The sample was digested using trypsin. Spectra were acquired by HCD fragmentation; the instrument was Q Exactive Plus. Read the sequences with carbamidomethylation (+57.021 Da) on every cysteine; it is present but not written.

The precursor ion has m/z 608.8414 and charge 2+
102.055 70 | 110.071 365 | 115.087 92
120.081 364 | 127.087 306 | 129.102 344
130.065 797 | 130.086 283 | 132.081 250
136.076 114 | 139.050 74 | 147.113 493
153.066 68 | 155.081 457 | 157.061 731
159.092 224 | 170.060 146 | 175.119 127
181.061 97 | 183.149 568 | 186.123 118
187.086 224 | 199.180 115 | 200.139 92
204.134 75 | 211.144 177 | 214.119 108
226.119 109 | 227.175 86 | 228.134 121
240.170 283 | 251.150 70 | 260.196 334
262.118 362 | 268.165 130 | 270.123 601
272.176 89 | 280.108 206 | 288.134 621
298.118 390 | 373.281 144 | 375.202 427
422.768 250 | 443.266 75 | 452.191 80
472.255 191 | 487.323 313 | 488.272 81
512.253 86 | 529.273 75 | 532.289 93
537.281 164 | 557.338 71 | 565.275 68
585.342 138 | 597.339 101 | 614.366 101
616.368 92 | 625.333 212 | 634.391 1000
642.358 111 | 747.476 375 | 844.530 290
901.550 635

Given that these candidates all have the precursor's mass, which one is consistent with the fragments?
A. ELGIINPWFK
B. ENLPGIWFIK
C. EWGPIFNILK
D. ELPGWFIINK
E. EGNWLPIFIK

Answer: C

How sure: 99%
Peak labels:
- 102.055: a1
- 120.081: immonium F
- 129.102: y1-H2O
- 130.086: y1-NH3
- 147.113: y1
- 159.092: immonium W
- 260.196: y2
- 268.165: int GPI
- 288.134: a2
- 298.118: b2-H2O
- 373.281: y3
- 375.202: int IFN
- 422.768: y7(2+)
- 452.191: b4-H2O
- 472.255: int PIFN
- 487.323: y4
- 565.275: b5-H2O
- 585.342: int PIFNI
- 634.391: y5
- 747.476: y6
- 844.530: y7
- 901.550: y8